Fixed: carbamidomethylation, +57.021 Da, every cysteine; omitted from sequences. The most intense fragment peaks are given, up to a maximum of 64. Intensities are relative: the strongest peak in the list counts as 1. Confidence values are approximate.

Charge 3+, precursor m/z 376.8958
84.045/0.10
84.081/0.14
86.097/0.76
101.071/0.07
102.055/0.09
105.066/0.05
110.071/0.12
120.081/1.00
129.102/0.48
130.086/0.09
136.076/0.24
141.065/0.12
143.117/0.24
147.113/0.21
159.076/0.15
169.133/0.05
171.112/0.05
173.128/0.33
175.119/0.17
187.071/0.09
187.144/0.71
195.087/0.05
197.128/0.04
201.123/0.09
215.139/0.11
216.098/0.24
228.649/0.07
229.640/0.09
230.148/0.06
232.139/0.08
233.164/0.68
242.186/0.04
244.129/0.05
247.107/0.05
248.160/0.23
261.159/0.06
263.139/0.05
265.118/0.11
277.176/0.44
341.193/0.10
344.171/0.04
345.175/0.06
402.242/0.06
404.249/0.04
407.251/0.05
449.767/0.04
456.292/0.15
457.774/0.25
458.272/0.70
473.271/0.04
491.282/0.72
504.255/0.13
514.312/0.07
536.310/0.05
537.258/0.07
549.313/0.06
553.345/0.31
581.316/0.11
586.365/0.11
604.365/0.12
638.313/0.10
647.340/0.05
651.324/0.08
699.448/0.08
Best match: TLTNLKPVSR
ID confidence: confident
Precursor error: -0.6 ppm | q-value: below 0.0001 | Measured neutral mass: 1127.666 Da
Peak labels: 84.08 is imm(K-NH3) | 86.10 is imm(L/I) | 175.12 is y1 | 187.14 is a2 | 197.13 is b2-H2O | 215.14 is b2 | 229.64 is y4(2+) | 407.25 is y7(2+) | 457.77 is y8(2+) | 458.27 is y4 | 514.31 is y9(2+) | 586.37 is y5 | 699.45 is y6

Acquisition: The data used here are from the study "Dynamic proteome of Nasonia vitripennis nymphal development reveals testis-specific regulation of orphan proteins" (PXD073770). Sampled organism(s): Nasonia vitripennis. For digestion, trypsin was used. MS/MS acquired on Q Exactive HF.